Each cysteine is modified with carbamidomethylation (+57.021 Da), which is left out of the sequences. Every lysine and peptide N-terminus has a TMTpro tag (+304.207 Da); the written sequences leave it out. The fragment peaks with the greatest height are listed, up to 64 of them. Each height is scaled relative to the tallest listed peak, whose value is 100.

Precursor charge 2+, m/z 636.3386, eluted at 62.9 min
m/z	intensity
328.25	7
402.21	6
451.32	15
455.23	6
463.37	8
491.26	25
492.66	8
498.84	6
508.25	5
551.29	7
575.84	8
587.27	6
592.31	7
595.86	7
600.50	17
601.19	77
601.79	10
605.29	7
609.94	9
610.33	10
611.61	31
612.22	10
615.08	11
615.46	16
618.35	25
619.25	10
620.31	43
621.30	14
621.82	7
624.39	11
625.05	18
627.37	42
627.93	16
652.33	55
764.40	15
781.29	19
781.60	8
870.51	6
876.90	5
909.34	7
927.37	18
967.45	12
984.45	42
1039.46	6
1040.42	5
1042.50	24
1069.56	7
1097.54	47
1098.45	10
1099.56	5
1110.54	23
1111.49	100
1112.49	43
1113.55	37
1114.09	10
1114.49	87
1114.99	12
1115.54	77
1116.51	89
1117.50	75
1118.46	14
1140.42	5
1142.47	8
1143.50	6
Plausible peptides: {"WEGSYGIR": "99%"}
Modified residues: only the fixed ones; Elemental formula: C52[13C]7H87N13[15N]2O16; Intensity explained: 27%; Measured neutral mass: 1270.663 Da
Peak identities:
508.25 y4
652.33 y6 +GS
781.29 y7 +E
491.26 b1 +W
620.31 b2 +E
764.40 b4 +GS
927.37 b5 +Y
984.45 b6 +G
1097.54 b7 +I
328.25 y3-NH3
909.34 b5-H2O
463.37 a1
592.31 a2
1069.56 a7
627.37 p-H2O^2
621.30 b2 isotope
1098.45 b7 isotope

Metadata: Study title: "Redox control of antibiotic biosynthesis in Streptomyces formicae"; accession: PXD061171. Sampled organism(s): Streptomyces formicae. Experimental condition: material: whole-cell biomass; medium: SFM agar; time: 5 days growth. The enzyme used for digestion was trypsin. Instrument = Orbitrap Eclipse; fragmentation = CID. Fragment tolerance: 0.5 m/z.